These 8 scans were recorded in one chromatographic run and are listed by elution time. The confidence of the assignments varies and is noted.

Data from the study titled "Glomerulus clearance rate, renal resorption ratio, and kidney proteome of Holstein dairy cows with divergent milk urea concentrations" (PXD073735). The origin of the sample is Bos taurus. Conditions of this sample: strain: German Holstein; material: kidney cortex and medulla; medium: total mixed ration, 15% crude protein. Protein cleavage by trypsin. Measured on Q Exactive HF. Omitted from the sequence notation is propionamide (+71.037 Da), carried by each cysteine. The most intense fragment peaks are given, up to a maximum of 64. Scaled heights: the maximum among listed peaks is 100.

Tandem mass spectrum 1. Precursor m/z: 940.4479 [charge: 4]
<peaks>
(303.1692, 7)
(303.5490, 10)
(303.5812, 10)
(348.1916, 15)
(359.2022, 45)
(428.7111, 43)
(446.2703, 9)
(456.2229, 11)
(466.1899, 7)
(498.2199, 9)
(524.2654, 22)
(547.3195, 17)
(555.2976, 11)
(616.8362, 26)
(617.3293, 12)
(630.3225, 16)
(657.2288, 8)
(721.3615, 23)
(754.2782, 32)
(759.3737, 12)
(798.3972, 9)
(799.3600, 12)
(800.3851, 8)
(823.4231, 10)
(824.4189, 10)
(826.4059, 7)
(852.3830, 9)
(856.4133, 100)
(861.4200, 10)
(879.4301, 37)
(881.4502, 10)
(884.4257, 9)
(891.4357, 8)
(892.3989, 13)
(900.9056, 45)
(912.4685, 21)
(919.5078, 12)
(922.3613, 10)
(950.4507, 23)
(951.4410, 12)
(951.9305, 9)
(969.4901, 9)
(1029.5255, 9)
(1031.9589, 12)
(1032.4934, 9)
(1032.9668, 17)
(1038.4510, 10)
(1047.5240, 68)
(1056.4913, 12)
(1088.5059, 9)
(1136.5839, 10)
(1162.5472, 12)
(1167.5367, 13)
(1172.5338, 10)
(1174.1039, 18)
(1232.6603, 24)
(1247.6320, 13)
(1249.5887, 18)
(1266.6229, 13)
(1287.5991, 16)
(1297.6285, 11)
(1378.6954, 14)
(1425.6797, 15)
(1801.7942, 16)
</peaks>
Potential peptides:
1. ALYPLMN(+0.98)VEDLYGTLYVPHDGTMDPAGTCTSLAR picked at isotope +2 (prob. 50%)
2. ALYPLMNVEDLYGTLYVPHDGTMDPAGTCTSLAR picked at isotope +3 (prob. 35%)
Labelled peaks (top candidate):
<peaks>
(303.1692, 7) = none
(303.5490, 10) = none
(303.5812, 10) = none
(348.1916, 15) = b3
(359.2022, 45) = none
(428.7111, 43) = none
(446.2703, 9) = y4
(456.2229, 11) = none
(466.1899, 7) = none
(498.2199, 9) = none
(524.2654, 22) = y10(2+)
(547.3195, 17) = y5
(555.2976, 11) = none
(616.8362, 26) = none
(617.3293, 12) = none
(630.3225, 16) = none
(657.2288, 8) = none
(721.3615, 23) = y6
(754.2782, 32) = none
(759.3737, 12) = none
(798.3972, 9) = none
(799.3600, 12) = none
(800.3851, 8) = none
(823.4231, 10) = none
(824.4189, 10) = none
(826.4059, 7) = none
(852.3830, 9) = y16(2+)
(856.4133, 100) = none
(861.4200, 10) = y8-H2O
(879.4301, 37) = y8
(881.4502, 10) = none
(884.4257, 9) = none
(891.4357, 8) = none
(892.3989, 13) = y17-NH3(2+)
(900.9056, 45) = y17(2+)
(912.4685, 21) = none
(919.5078, 12) = none
(922.3613, 10) = none
(950.4507, 23) = y18(2+)
(951.4410, 12) = none
(951.9305, 9) = none
(969.4901, 9) = none
(1029.5255, 9) = y10-H2O
(1031.9589, 12) = y19(2+)
(1032.4934, 9) = b9
(1032.9668, 17) = none
(1038.4510, 10) = none
(1047.5240, 68) = y10
(1056.4913, 12) = none
(1088.5059, 9) = y20(2+)
(1136.5839, 10) = none
(1162.5472, 12) = y11
(1167.5367, 13) = y22(2+)
(1172.5338, 10) = none
(1174.1039, 18) = none
(1232.6603, 24) = none
(1247.6320, 13) = none
(1249.5887, 18) = none
(1266.6229, 13) = none
(1287.5991, 16) = none
(1297.6285, 11) = none
(1378.6954, 14) = none
(1425.6797, 15) = none
(1801.7942, 16) = none
</peaks>

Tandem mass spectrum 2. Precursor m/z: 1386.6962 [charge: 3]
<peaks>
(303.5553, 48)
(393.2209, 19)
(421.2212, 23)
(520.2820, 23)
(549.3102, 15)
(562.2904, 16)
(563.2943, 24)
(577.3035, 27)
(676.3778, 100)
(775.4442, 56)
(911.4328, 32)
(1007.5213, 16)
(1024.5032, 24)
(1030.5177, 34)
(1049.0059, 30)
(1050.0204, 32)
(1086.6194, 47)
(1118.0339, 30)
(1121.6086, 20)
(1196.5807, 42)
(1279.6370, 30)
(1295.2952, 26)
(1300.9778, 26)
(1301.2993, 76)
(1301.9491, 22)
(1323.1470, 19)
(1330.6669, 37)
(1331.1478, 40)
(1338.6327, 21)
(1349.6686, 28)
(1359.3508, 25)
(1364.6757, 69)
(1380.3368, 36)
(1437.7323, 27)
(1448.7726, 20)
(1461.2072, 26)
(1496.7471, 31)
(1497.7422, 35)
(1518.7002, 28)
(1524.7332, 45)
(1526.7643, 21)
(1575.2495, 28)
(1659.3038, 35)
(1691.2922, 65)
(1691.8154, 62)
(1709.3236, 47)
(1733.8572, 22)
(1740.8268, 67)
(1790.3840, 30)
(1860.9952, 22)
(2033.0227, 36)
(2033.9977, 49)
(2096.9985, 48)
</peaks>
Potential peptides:
1. AALPSHVVTMLDNFPTN(+0.98)LHPM(+15.99)SQLSAAVTALNSESTFAR picked at isotope +2 (prob. 80%)
2. AALPSHVVTMLDN(+0.98)FPTNLHPM(+15.99)SQLSAAVTALNSESTFAR picked at isotope +2 (prob. 5%)
Labelled peaks (top candidate):
<peaks>
(303.5553, 48) = none
(393.2209, 19) = y3
(421.2212, 23) = none
(520.2820, 23) = int. PSHVV
(549.3102, 15) = a6
(562.2904, 16) = none
(563.2943, 24) = y5-H2O
(577.3035, 27) = b6
(676.3778, 100) = b7
(775.4442, 56) = b8
(911.4328, 32) = y8
(1007.5213, 16) = b10
(1024.5032, 24) = y9
(1030.5177, 34) = b19(2+)
(1049.0059, 30) = y20(2+)
(1050.0204, 32) = none
(1086.6194, 47) = none
(1118.0339, 30) = none
(1121.6086, 20) = none
(1196.5807, 42) = y11
(1279.6370, 30) = none
(1295.2952, 26) = none
(1300.9778, 26) = none
(1301.2993, 76) = none
(1301.9491, 22) = none
(1323.1470, 19) = none
(1330.6669, 37) = y25(2+)
(1331.1478, 40) = none
(1338.6327, 21) = none
(1349.6686, 28) = b13
(1359.3508, 25) = none
(1364.6757, 69) = precursor-CH4SO(3+)
(1380.3368, 36) = precursor-NH3(3+)
(1437.7323, 27) = y14
(1448.7726, 20) = none
(1461.2072, 26) = y27(2+)
(1496.7471, 31) = b14
(1497.7422, 35) = b14+i
(1518.7002, 28) = y28(2+)
(1524.7332, 45) = y15
(1526.7643, 21) = none
(1575.2495, 28) = y29(2+)
(1659.3038, 35) = y31-CH4SO(2+)
(1691.2922, 65) = y31(2+)
(1691.8154, 62) = none
(1709.3236, 47) = none
(1733.8572, 22) = none
(1740.8268, 67) = y32(2+)
(1790.3840, 30) = y33(2+)
(1860.9952, 22) = none
(2033.0227, 36) = y20-CH4SO
(2033.9977, 49) = y38-H2O(2+)
(2096.9985, 48) = y20
</peaks>

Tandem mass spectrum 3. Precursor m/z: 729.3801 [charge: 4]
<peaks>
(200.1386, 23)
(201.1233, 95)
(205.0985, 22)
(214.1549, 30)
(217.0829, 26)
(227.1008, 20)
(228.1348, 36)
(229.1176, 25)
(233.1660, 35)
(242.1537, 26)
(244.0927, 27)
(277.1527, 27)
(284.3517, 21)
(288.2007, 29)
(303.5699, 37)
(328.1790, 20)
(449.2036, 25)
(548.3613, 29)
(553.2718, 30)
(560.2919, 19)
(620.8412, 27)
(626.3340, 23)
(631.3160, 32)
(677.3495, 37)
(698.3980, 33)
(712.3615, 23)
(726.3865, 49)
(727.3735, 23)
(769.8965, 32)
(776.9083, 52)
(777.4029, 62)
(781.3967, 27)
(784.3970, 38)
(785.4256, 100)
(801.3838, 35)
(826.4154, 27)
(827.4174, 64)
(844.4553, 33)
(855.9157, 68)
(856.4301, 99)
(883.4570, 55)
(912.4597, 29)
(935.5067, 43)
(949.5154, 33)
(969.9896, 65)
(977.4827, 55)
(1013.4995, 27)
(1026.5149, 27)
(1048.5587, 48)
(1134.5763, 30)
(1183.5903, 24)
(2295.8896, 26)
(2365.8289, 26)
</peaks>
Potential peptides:
1. LLHYAGEVTYNVTGFLDKNNDLLFR picked at isotope +2 (prob. 90%)
Chemical formula: C134H202N34O39; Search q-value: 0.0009
Labelled peaks:
<peaks>
(200.1386, 23) = none
(201.1233, 95) = none
(205.0985, 22) = none
(214.1549, 30) = none
(217.0829, 26) = none
(227.1008, 20) = none
(228.1348, 36) = none
(229.1176, 25) = none
(233.1660, 35) = none
(242.1537, 26) = none
(244.0927, 27) = none
(277.1527, 27) = none
(284.3517, 21) = none
(288.2007, 29) = none
(303.5699, 37) = none
(328.1790, 20) = b6(2+)
(449.2036, 25) = none
(548.3613, 29) = y4
(553.2718, 30) = none
(560.2919, 19) = none
(620.8412, 27) = none
(626.3340, 23) = none
(631.3160, 32) = b11(2+)
(677.3495, 37) = y17(3+)
(698.3980, 33) = none
(712.3615, 23) = none
(726.3865, 49) = y12(2+)
(727.3735, 23) = none
(769.8965, 32) = none
(776.9083, 52) = y13(2+)
(777.4029, 62) = y13(2+)+i
(781.3967, 27) = none
(784.3970, 38) = b7
(785.4256, 100) = none
(801.3838, 35) = none
(826.4154, 27) = none
(827.4174, 64) = none
(844.4553, 33) = none
(855.9157, 68) = none
(856.4301, 99) = none
(883.4570, 55) = b8
(912.4597, 29) = none
(935.5067, 43) = none
(949.5154, 33) = none
(969.9896, 65) = none
(977.4827, 55) = none
(1013.4995, 27) = none
(1026.5149, 27) = none
(1048.5587, 48) = none
(1134.5763, 30) = y9
(1183.5903, 24) = none
(2295.8896, 26) = none
(2365.8289, 26) = none
</peaks>

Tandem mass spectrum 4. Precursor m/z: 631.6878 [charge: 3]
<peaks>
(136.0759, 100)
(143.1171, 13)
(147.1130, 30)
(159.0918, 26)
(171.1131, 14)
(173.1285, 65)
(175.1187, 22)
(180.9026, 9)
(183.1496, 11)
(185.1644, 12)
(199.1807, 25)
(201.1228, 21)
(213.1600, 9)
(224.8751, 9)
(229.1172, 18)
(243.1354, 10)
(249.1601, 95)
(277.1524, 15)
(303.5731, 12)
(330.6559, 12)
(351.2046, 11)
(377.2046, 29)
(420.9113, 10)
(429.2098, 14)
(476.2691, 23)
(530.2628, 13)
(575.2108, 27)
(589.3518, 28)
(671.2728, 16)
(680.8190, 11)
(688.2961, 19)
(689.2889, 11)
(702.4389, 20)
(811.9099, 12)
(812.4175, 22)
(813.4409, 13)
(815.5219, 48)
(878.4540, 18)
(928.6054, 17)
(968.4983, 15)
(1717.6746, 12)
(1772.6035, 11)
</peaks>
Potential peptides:
1. YIPDTM(+15.99)NLILLLVTEK picked at isotope +1 (prob. 95%)
Chemical formula: C87H146N18O26S; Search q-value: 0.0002
Labelled peaks:
<peaks>
(136.0759, 100) = Imm-Y
(143.1171, 13) = none
(147.1130, 30) = y1
(159.0918, 26) = none
(171.1131, 14) = none
(173.1285, 65) = int. VT-CO
(175.1187, 22) = none
(180.9026, 9) = none
(183.1496, 11) = none
(185.1644, 12) = int. LV-CO
(199.1807, 25) = none
(201.1228, 21) = int. VT
(213.1600, 9) = int. LV
(224.8751, 9) = none
(229.1172, 18) = none
(243.1354, 10) = none
(249.1601, 95) = a2
(277.1524, 15) = b2
(303.5731, 12) = none
(330.6559, 12) = none
(351.2046, 11) = none
(377.2046, 29) = y3
(420.9113, 10) = none
(429.2098, 14) = none
(476.2691, 23) = y4
(530.2628, 13) = none
(575.2108, 27) = int. PDTM(+15.99)N
(589.3518, 28) = y5
(671.2728, 16) = none
(680.8190, 11) = none
(688.2961, 19) = int. PDTM(+15.99)NL
(689.2889, 11) = none
(702.4389, 20) = y6
(811.9099, 12) = none
(812.4175, 22) = none
(813.4409, 13) = none
(815.5219, 48) = y7
(878.4540, 18) = none
(928.6054, 17) = y8
(968.4983, 15) = none
(1717.6746, 12) = none
(1772.6035, 11) = none
</peaks>

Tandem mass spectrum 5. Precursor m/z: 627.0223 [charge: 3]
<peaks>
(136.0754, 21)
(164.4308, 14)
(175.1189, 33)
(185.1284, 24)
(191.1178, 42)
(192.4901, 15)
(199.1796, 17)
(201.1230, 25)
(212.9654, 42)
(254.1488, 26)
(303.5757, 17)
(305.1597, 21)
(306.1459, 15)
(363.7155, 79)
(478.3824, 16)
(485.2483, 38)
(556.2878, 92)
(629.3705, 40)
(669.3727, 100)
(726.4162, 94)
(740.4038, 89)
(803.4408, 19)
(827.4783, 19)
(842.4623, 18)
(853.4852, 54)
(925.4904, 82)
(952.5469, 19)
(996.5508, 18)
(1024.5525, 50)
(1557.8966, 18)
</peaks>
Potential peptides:
1. ASLLAGHGFAVLALAYFR picked at isotope +2 (prob. 90%)
Chemical formula: C90H137N23O21; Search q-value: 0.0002
Labelled peaks:
<peaks>
(136.0754, 21) = Imm-Y
(164.4308, 14) = none
(175.1189, 33) = y1
(185.1284, 24) = int. LA
(191.1178, 42) = none
(192.4901, 15) = none
(199.1796, 17) = none
(201.1230, 25) = int. SL
(212.9654, 42) = none
(254.1488, 26) = b3-H2O
(303.5757, 17) = none
(305.1597, 21) = y2-NH3
(306.1459, 15) = none
(363.7155, 79) = none
(478.3824, 16) = none
(485.2483, 38) = y3
(556.2878, 92) = y4
(629.3705, 40) = none
(669.3727, 100) = y5
(726.4162, 94) = none
(740.4038, 89) = y6
(803.4408, 19) = y15(2+)
(827.4783, 19) = none
(842.4623, 18) = none
(853.4852, 54) = y7
(925.4904, 82) = b10
(952.5469, 19) = y8
(996.5508, 18) = a11
(1024.5525, 50) = b11
(1557.8966, 18) = none
</peaks>

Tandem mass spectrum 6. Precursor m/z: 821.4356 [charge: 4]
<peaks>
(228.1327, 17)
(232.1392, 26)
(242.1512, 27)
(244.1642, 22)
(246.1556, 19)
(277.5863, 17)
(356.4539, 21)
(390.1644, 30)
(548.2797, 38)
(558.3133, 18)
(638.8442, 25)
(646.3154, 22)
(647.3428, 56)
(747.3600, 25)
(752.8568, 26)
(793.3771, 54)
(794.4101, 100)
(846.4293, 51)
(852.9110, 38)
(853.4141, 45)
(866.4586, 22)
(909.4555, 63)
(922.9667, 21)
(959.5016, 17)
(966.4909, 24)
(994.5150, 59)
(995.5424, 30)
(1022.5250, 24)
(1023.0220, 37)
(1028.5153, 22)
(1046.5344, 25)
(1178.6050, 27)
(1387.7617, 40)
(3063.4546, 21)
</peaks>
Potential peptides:
1. LSPETSLHQAHNLFELLNLQSLFVTSQGR picked at isotope +3 (prob. 90%)
Chemical formula: C146H231N41O45; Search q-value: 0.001
Labelled peaks:
<peaks>
(228.1327, 17) = int. NL
(232.1392, 26) = y2
(242.1512, 27) = none
(244.1642, 22) = none
(246.1556, 19) = none
(277.5863, 17) = none
(356.4539, 21) = none
(390.1644, 30) = none
(548.2797, 38) = y5
(558.3133, 18) = none
(638.8442, 25) = none
(646.3154, 22) = none
(647.3428, 56) = y6
(747.3600, 25) = none
(752.8568, 26) = none
(793.3771, 54) = none
(794.4101, 100) = y7
(846.4293, 51) = none
(852.9110, 38) = b15(2+)
(853.4141, 45) = b15(2+)+i
(866.4586, 22) = none
(909.4555, 63) = b16(2+)
(922.9667, 21) = none
(959.5016, 17) = none
(966.4909, 24) = none
(994.5150, 59) = y9
(995.5424, 30) = none
(1022.5250, 24) = none
(1023.0220, 37) = b18(2+)
(1028.5153, 22) = none
(1046.5344, 25) = none
(1178.6050, 27) = b21-NH3(2+)
(1387.7617, 40) = none
(3063.4546, 21) = none
</peaks>

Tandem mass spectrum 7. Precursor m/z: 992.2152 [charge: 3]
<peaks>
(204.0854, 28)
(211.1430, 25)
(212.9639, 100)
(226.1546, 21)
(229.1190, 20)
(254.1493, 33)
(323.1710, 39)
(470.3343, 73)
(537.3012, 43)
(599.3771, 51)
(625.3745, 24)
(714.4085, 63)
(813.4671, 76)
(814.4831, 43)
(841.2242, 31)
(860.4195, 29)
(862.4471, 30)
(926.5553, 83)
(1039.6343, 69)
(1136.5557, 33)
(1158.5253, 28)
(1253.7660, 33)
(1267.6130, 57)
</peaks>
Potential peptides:
1. ALVGTFM(+15.99)SALEMPGVSLTLLLVDEPLLK picked at isotope +1 (prob. 65%)
2. ALVGTFMSALEM(+15.99)PGVSLTLLLVDEPLLK picked at isotope +1 (prob. 20%)
Labelled peaks (top candidate):
<peaks>
(204.0854, 28) = none
(211.1430, 25) = int. PL
(212.9639, 100) = none
(226.1546, 21) = none
(229.1190, 20) = none
(254.1493, 33) = int. PGV
(323.1710, 39) = none
(470.3343, 73) = y4
(537.3012, 43) = none
(599.3771, 51) = y5
(625.3745, 24) = none
(714.4085, 63) = y6
(813.4671, 76) = y7
(814.4831, 43) = none
(841.2242, 31) = none
(860.4195, 29) = none
(862.4471, 30) = none
(926.5553, 83) = y8
(1039.6343, 69) = y9
(1136.5557, 33) = b11
(1158.5253, 28) = none
(1253.7660, 33) = y11
(1267.6130, 57) = b12
</peaks>

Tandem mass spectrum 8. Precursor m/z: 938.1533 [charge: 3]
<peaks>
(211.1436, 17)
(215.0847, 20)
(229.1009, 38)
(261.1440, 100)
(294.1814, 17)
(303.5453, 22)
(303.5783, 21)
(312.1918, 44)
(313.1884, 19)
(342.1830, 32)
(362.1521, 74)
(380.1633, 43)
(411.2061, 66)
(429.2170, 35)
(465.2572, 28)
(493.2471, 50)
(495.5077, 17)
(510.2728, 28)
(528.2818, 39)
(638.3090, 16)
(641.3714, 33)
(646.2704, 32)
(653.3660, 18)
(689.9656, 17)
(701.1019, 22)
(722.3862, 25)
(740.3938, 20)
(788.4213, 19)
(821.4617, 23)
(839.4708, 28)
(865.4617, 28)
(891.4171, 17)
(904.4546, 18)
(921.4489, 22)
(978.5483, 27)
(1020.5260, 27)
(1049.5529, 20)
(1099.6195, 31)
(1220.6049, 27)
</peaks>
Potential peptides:
1. MTFLPTMVVLSTMM(+15.99)LPLTPMLSVLE picked at isotope +1 (prob. 45%)
2. MTFLPTMVVLSTM(+15.99)MLPLTPMLSVLE picked at isotope +1 (prob. 45%)
Labelled peaks (top candidate):
<peaks>
(211.1436, 17) = none
(215.0847, 20) = b2-H2O
(229.1009, 38) = none
(261.1440, 100) = y2
(294.1814, 17) = int. LPT-H2O
(303.5453, 22) = none
(303.5783, 21) = none
(312.1918, 44) = int. LPT
(313.1884, 19) = none
(342.1830, 32) = int. PML
(362.1521, 74) = b3-H2O
(380.1633, 43) = b3
(411.2061, 66) = none
(429.2170, 35) = int. PTMV
(465.2572, 28) = none
(493.2471, 50) = b4
(495.5077, 17) = none
(510.2728, 28) = none
(528.2818, 39) = int. PTMVV
(638.3090, 16) = none
(641.3714, 33) = int. PTMVVL
(646.2704, 32) = none
(653.3660, 18) = int. PLTPML
(689.9656, 17) = none
(701.1019, 22) = none
(722.3862, 25) = none
(740.3938, 20) = none
(788.4213, 19) = y7
(821.4617, 23) = none
(839.4708, 28) = none
(865.4617, 28) = none
(891.4171, 17) = none
(904.4546, 18) = none
(921.4489, 22) = b8
(978.5483, 27) = none
(1020.5260, 27) = b9
(1049.5529, 20) = none
(1099.6195, 31) = none
(1220.6049, 27) = none
</peaks>